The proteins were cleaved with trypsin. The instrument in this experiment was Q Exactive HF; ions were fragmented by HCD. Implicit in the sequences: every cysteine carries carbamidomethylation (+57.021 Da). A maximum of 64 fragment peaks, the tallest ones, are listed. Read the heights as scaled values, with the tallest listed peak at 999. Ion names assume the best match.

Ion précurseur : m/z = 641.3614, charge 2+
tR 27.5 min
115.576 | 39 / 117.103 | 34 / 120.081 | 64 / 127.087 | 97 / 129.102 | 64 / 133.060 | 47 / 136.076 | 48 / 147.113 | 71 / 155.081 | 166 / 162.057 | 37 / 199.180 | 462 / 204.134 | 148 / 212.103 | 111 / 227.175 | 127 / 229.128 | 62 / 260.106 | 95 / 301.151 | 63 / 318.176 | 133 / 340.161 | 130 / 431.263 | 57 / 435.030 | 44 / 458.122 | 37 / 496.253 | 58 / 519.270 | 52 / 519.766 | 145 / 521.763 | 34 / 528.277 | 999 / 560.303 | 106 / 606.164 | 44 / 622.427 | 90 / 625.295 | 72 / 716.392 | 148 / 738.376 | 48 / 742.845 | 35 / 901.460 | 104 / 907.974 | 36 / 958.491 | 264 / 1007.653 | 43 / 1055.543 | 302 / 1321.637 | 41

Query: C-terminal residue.
K, lysine.

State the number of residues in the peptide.
Its length is 13 residues.

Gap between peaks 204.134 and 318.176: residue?
Subtraction gives 114.042, which matches the residue mass of asparagine (N) (114.043).

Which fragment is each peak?
147.113	y1
204.134	y2
318.176	y3
431.263	y4
560.303	y5
716.392	y7
958.491	y10
1055.543	y11
528.277	y11^2
227.175	b2
129.102	y1-H2O
301.151	y3-NH3
519.270	y11-H2O^2
519.766	y11-NH3^2
199.180	a2
127.087	internal PG-CO
155.081	internal PG
212.103	internal PGG
340.161	internal PGGQ
496.253	internal PGGQGV

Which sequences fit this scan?
LIPGGQGVEINGK - 0.99